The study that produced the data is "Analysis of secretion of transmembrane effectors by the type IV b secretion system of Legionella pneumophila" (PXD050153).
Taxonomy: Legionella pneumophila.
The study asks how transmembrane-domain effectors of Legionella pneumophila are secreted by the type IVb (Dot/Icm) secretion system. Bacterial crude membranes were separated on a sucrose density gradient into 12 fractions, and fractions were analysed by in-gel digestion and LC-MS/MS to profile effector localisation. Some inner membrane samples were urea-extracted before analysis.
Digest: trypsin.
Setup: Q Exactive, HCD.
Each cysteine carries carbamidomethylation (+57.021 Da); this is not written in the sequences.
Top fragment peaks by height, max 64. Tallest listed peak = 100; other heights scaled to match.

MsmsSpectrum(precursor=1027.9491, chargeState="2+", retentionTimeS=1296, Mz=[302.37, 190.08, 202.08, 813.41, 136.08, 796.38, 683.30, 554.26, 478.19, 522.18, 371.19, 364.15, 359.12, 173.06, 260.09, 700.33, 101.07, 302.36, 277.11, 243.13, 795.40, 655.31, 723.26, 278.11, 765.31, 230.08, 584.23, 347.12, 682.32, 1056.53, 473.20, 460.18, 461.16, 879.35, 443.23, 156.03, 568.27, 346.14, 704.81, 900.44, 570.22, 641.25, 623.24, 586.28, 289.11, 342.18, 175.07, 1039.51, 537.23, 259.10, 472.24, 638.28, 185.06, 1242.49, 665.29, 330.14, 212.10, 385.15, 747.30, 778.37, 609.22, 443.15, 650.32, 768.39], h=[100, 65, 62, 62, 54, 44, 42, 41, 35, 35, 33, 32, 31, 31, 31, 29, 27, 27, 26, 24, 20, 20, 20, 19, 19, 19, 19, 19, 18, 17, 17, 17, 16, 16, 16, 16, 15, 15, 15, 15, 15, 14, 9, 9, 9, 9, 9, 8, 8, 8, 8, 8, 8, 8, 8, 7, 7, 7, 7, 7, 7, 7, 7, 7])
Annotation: 190.08 y2; 277.11 y3; 364.15 y4; 478.19 y5; 641.25 y6; 1242.49 y12; 243.13 b2; 371.19 b3; 472.24 b4; 586.28 b5; 700.33 b6; 813.41 b7; 900.44 b8; 1056.53 b10; 173.06 y2-NH3; 259.10 y3-H2O; 260.09 y3-NH3; 346.14 y4-H2O; 347.12 y4-NH3; 460.18 y5-H2O; 461.16 y5-NH3; 623.24 y6-H2O; 568.27 b5-H2O; 682.32 b6-H2O; 683.30 b6-NH3; 795.40 b7-H2O; 796.38 b7-NH3; 1039.51 b10-NH3; 175.07 int SS; 202.08 int NS; 230.08 int ND; 278.11 int YN; 289.11 int NSS; 330.14 int TNN; 342.18 int NNI; 359.12 int NDE; 443.23 int TNNI; 473.20 int EQTN; 522.18 int NDEY; 101.07 Q immonium; 136.08 Y immonium
Candidate: LEQTNNISGVNDEYNSSNG
Assignment confidence: firm, 99%
Formula: C82H127N25O37
Precursor mass error: +0.6 ppm
Explained intensity: 71%
Bond coverage: 13 of 18
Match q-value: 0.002
From protein: Fimbrial biogenesis and twitching motility protein PilF (lpg1546, Q5ZV94)
Protein's organism: Legionella pneumophila